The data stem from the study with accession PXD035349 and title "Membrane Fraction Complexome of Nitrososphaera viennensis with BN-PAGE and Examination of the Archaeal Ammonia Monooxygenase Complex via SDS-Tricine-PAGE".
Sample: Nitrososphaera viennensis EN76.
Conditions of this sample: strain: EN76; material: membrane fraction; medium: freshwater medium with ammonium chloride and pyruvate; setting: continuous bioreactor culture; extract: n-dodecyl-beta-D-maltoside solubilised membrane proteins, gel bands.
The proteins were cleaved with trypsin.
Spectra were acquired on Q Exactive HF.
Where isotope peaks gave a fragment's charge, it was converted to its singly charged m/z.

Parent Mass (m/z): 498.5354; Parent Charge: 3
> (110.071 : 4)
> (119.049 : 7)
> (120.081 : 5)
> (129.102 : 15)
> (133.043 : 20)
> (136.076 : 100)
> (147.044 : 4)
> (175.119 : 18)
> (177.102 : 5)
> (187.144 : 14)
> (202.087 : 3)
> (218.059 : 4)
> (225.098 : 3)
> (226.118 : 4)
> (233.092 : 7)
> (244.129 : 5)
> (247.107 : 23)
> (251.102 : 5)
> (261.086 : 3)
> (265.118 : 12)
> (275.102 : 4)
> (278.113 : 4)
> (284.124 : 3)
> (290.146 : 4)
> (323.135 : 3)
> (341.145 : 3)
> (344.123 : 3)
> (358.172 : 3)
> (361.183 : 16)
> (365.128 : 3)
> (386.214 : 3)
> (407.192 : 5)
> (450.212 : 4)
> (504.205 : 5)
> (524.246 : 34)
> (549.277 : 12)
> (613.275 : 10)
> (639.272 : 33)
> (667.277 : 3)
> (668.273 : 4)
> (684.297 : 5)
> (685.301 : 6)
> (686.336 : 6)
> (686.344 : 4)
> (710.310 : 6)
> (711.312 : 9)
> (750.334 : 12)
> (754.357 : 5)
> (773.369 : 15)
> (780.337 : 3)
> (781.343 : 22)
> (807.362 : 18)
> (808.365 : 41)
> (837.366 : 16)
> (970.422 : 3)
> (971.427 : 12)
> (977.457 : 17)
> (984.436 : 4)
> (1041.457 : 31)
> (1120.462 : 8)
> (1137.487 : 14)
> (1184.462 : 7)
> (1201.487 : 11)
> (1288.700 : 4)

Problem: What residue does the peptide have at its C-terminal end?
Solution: R, that is, arginine.

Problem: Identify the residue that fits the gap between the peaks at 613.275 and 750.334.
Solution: Gap: 137.059 | Match: histidine (H) | Residue mass: 137.059

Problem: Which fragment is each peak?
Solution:
* 175.119 = y1
* 450.212 = y3
* 613.275 = y4
* 750.334 = y5
* 837.366 = y6
* 984.436 = y7
* 1041.457 = y8
* 1201.487 = y9
* 386.214 = y3-CH4SO
* 549.277 = y4-CH4SO
* 686.336 = y5-CH4SO
* 773.369 = y6-CH4SO
* 977.457 = y8-CH4SO
* 1137.487 = y9-CH4SO
* 1184.462 = y9-NH3
* 275.102 = b2-H2O
* 265.118 = a2
* 365.128 = internal-C(cam)GF
* 110.071 = immonium H
* 120.081 = immonium F
* 133.043 = immonium C(cam)
* 136.076 = immonium Y

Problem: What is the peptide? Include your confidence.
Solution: EYC(cam)GFSHYQM(ox)R, probability 99%

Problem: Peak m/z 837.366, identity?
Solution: m/z 837.366 is identified as y6, representing the last 6 residues (SHYQMR), charge 1+.

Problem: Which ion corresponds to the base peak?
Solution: What appears at m/z 136.076 is immonium Y, namely the immonium ion of tyrosine.